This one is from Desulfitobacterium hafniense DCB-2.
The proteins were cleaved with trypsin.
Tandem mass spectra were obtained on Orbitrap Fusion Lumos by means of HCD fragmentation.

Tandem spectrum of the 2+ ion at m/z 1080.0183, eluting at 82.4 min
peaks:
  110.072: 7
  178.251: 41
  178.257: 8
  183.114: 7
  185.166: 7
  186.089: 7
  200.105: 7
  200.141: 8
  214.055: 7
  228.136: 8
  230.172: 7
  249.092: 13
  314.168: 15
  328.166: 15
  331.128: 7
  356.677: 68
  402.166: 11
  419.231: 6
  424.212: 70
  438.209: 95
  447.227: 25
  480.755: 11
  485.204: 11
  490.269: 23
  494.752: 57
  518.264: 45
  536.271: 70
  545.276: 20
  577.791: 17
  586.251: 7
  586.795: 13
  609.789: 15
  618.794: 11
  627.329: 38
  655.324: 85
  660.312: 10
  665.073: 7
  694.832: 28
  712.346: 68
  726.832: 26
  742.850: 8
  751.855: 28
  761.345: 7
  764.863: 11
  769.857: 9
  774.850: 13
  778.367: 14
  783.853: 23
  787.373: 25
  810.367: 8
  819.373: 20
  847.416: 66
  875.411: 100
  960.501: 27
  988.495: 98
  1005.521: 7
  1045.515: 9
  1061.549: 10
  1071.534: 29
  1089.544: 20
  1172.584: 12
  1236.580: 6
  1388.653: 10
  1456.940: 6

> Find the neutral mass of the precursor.
It is 2158.022 Da, since (m/z − 1.00728) × 2 gives that value.

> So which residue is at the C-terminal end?
Tyrosine (Y).

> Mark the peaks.
447.227 = b2; 518.264 = b3; 655.324 = b4; 712.346 = b5; 875.411 = b6; 988.495 = b7; 1089.544 = b8; 545.276 = b8++; 1236.580 = b9; 618.794 = b9++; 726.832 = b11++; 783.853 = b12++; 819.373 = b13++; 1071.534 = b8-H2O; 536.271 = b8-H2O++; 1172.584 = b9-CH4SO; 609.789 = b9-H2O++; 660.312 = b10-H2O++; 1388.653 = b11-CH4SO; 774.850 = b12-H2O++; 810.367 = b13-H2O++; 419.231 = a2; 490.269 = a3; 627.329 = a4; 847.416 = a6; 960.501 = a7; 1061.549 = a8; 186.089 = int(NA); 200.105 = int(AQ); 200.141 = int(QV-CO); 228.136 = int(QV); 249.092 = int(TM(ox)); 331.128 = int(TDN); 402.166 = int(TDNA); 110.072 = imm(H); 230.172 = whole tag

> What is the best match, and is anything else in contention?
(tmt)-GC(cam)AHGYLTM(ox)TDNAQVLY
Estimated confidence: 99%

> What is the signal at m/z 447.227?
That's b2 at m/z 447.227, in other words the first 2 residues (GC), charge 1+.

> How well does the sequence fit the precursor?
We calculate m/z 1080.0086, so the error is +9.0 ppm.